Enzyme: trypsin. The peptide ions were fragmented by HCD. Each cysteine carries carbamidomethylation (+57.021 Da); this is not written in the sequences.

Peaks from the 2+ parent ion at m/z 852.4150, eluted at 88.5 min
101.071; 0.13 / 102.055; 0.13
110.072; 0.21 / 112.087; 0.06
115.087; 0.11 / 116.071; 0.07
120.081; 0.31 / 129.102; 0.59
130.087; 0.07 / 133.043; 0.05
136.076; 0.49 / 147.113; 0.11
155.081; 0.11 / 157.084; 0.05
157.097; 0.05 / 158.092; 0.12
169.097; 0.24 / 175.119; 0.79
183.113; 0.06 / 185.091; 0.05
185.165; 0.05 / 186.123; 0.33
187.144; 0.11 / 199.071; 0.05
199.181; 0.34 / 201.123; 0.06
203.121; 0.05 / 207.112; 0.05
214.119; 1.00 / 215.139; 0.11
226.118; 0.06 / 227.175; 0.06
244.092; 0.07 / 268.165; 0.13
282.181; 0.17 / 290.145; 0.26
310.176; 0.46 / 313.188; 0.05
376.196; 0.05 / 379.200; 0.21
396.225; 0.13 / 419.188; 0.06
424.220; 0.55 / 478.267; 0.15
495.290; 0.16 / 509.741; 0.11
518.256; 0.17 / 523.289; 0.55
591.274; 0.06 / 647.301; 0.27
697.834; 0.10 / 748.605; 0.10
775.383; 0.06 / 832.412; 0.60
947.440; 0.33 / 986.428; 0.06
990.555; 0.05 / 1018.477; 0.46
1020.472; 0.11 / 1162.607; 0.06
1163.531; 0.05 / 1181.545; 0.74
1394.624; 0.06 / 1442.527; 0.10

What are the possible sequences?
[Gln->pyro-Glu]-QVVNVYADGKEVEDR - 0.99

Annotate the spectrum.
immonium Q at 101.071, immonium E at 102.055, immonium R-NH3 at 112.087, immonium Y at 136.076, y1-NH3 at 158.092, y1 at 175.119, a2 at 183.113, internal GK at 186.123, internal VN at 214.119, internal ADG at 244.092, a3 at 282.181, y2 at 290.145, b3 at 310.176, internal VVN at 313.188, a4 at 396.225, y3 at 419.188, b4 at 424.220, a5 at 495.290, y9^2 at 509.741, y4 at 518.256, b5 at 523.289, y10^2 at 591.274, y5 at 647.301, y12^2 at 697.834, y6 at 775.383, y7 at 832.412, y8 at 947.440, y9 at 1018.477, y10-H2O at 1163.531, y10 at 1181.545